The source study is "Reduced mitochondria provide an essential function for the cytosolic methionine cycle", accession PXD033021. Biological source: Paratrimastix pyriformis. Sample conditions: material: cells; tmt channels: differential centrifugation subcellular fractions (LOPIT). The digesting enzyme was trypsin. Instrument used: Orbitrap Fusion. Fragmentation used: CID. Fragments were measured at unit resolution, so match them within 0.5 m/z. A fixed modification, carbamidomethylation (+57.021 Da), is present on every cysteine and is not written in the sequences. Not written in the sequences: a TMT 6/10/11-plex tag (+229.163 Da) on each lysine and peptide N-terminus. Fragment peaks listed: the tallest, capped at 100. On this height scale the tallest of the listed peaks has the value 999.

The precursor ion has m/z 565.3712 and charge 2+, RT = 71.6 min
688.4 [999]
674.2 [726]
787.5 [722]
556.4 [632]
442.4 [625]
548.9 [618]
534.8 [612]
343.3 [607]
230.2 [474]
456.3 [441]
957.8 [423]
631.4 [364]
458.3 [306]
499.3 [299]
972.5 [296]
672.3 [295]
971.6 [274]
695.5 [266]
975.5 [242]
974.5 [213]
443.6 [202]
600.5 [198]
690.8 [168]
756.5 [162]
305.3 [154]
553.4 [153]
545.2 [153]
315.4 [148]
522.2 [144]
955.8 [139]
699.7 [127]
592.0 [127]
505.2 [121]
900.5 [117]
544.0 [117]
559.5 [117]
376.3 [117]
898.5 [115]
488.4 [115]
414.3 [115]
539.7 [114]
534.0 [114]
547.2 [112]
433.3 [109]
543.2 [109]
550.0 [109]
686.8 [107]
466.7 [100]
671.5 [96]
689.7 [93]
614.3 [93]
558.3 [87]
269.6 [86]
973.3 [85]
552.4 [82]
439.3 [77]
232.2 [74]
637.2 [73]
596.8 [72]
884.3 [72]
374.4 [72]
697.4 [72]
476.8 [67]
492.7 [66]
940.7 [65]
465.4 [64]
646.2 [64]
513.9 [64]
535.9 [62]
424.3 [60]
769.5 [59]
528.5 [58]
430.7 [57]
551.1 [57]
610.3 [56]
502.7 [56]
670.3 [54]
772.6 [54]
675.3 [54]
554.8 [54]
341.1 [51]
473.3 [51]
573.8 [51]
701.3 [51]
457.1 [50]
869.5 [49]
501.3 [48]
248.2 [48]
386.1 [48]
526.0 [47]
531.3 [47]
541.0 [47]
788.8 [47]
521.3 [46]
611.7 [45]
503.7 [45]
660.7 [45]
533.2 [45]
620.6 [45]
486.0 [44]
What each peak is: y1 +K at 376.3; y2 +G at 433.3; y4 +PT at 631.4; y5 +G at 688.4; y6 +V at 787.5; b1 +L at 343.3; b2 +V at 442.4; b3 +G at 499.3; b5 +PT at 697.4; y4-NH3 at 614.3; y5-H2O at 670.3; y6-H2O at 769.5; b2-H2O at 424.3; a2 at 414.3; precursor-H2O²⁺ at 556.4
Candidates, best first:
#1 LVGPTGK | 95%
Modifications: only the fixed ones
Formula: C46[13C]8H94N10[15N]2O13
Monoisotopic mass: 1128.7272 Da
Mass error: +0.5 ppm
Backbone bonds with an ion: 5 of 6
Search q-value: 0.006
Protein: Serine/threonine-protein kinase 4 (PAPYR_4409, A0ABQ8UKB5)
Order not shown by the fragments: P4-T5